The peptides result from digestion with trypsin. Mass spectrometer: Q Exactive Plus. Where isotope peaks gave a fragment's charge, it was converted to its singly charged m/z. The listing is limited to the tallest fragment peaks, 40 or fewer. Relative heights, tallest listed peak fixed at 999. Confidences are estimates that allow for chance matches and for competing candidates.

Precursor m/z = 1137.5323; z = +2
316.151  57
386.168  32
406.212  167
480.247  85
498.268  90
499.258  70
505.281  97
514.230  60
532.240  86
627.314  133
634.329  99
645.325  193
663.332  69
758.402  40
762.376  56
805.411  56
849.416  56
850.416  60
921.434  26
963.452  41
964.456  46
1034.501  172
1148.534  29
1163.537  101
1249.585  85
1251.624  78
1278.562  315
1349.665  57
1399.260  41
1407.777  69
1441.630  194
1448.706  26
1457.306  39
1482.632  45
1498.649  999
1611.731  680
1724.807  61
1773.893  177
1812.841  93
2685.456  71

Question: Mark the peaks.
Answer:
316.151  b3
406.212  y3
505.281  y4
532.240  b5-18
634.329  y5
645.325  b6-18
663.332  b6
758.402  b7-18
762.376  y7
849.416  y8
850.416  y8 M+1
963.452  y9
964.456  y9 M+1
1034.501  y10
1163.537  y11
1278.562  y12
1441.630  y13
1498.649  y14
1611.731  y15
1724.807  y16

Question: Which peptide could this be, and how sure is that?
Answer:
1) ESVFSILGYDEANSGAEVMQK, 99%